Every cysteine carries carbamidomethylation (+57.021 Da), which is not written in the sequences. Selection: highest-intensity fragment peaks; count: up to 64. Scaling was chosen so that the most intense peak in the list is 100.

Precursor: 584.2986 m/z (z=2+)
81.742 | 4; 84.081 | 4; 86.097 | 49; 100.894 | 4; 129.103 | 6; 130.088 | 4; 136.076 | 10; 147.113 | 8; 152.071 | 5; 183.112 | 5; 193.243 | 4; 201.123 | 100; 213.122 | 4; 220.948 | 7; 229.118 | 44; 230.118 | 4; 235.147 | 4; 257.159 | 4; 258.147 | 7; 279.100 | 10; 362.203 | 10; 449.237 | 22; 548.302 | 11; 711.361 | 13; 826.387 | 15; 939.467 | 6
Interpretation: DLIDYVSSQK
P(correct): 99%
Mods: none
Precursor mass error: +0.6 ppm
Intensity explained: 86%
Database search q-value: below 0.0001
Taxon: Streptococcus pneumoniae
Peak labels:
81.742 | 4 <n/a>; 84.081 | 4 <immonium K-NH3>; 86.097 | 49 <immonium L/I>; 100.894 | 4 <n/a>; 129.103 | 6 <y1-H2O>; 130.088 | 4 <y1-NH3>; 136.076 | 10 <immonium Y>; 147.113 | 8 <y1>; 152.071 | 5 <n/a>; 183.112 | 5 <n/a>; 193.243 | 4 <n/a>; 201.123 | 100 <a2>; 213.122 | 4 <n/a>; 220.948 | 7 <n/a>; 229.118 | 44 <b2>; 230.118 | 4 <n/a>; 235.147 | 4 <n/a>; 257.159 | 4 <y2-H2O>; 258.147 | 7 <y2-NH3>; 279.100 | 10 <n/a>; 362.203 | 10 <y3>; 449.237 | 22 <y4>; 548.302 | 11 <y5>; 711.361 | 13 <y6>; 826.387 | 15 <y7>; 939.467 | 6 <y8>

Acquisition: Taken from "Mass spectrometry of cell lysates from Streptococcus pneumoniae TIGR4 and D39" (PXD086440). Species in the dataset: Streptococcus pneumoniae TIGR4 and Streptococcus pneumoniae D39. Enzymatic digestion was performed using trypsin. Data were collected on Q Exactive HF.